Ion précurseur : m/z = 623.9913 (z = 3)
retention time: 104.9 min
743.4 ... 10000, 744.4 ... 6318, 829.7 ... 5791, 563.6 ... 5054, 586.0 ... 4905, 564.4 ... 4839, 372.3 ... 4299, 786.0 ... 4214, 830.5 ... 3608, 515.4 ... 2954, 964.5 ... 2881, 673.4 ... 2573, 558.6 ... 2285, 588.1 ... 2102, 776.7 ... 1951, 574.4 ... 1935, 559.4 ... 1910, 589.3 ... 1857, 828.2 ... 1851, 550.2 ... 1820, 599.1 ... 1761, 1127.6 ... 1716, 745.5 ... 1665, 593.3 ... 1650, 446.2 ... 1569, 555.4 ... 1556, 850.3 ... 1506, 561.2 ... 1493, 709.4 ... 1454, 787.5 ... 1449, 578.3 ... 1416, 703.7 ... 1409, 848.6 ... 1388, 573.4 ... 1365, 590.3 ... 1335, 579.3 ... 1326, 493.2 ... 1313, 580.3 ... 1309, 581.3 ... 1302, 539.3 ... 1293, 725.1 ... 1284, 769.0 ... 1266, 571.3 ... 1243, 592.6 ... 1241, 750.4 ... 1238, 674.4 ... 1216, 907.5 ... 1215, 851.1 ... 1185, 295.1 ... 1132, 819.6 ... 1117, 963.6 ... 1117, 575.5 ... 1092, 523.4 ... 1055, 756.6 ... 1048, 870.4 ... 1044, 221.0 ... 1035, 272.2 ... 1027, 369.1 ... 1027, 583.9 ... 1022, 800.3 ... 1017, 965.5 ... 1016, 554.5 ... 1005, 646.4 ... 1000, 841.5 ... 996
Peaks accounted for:
m/z 372.3: y7^2
m/z 446.2: y4
m/z 563.6: y10^2
m/z 646.4: y6
m/z 673.4: b6
m/z 674.4: b6 M+1
m/z 743.4: y7
m/z 786.0: y14^2
m/z 848.6: b16^2
m/z 907.5: b8
m/z 963.6: y9
m/z 964.5: b9
m/z 965.5: b9 M+1
m/z 1127.6: b10
Candidate sequences:
* AVEPYIAYGYPSLATVR, good
Modifications: none | Chemical formula: C88H132N20O25 | Calculated monoisotopic mass: 1868.9672 Da | Mass error: -8.1 ppm | Measured neutral mass: 1868.952 Da | Order taken from the database: A1-E3, P4-I6, S12-L13, A14-V16

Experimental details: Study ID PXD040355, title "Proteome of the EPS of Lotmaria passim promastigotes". Experimental condition: organism: Lotmaria passim; material: extracellular polymeric substances with extracellular vesicles from promastigotes; time: late-log phase; extract: 100,000 x g ultracentrifugation pellet, in-gel trypsin digest. Proteins were proteolysed with trypsin. Tandem mass spectra were obtained on LTQ Orbitrap Velos by means of CID fragmentation. Fragments were measured at unit resolution, so match them within 0.5 m/z.